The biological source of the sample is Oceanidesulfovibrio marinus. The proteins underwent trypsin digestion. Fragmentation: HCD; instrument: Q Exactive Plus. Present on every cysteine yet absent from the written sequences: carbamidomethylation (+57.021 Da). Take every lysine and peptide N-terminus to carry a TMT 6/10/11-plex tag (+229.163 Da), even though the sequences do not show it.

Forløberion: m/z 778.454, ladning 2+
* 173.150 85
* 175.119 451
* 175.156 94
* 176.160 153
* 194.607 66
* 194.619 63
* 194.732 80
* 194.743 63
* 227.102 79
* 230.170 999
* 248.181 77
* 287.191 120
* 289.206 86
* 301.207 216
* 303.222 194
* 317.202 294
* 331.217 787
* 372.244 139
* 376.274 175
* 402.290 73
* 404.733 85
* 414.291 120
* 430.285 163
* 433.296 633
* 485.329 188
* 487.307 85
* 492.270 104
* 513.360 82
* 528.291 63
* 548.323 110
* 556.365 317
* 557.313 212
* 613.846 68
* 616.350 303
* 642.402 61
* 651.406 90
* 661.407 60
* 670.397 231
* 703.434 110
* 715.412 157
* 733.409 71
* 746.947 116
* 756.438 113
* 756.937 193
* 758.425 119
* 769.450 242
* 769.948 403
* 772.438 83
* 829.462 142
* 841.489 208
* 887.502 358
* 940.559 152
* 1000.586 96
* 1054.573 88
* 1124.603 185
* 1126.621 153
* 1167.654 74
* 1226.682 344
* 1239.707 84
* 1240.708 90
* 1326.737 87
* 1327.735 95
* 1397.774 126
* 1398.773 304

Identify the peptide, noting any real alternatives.
SLGEVGGPGALTLR (prob. 99%)

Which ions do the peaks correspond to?
y_1 175.119
tag ion 230.170
a_1 289.206
b_1 317.202
a_2 402.290
b_2 430.285
b_3 487.307
b_4 616.350
b_5 715.412
precursor-18^2 769.450
precursor-18^2 M+1 769.948
b_6 772.438
b_7 829.462
y_9 841.489
y_10 940.559
b_10 1054.573
y_12 1126.621
b_11 1167.654
y_13 1239.707
y_13 M+1 1240.708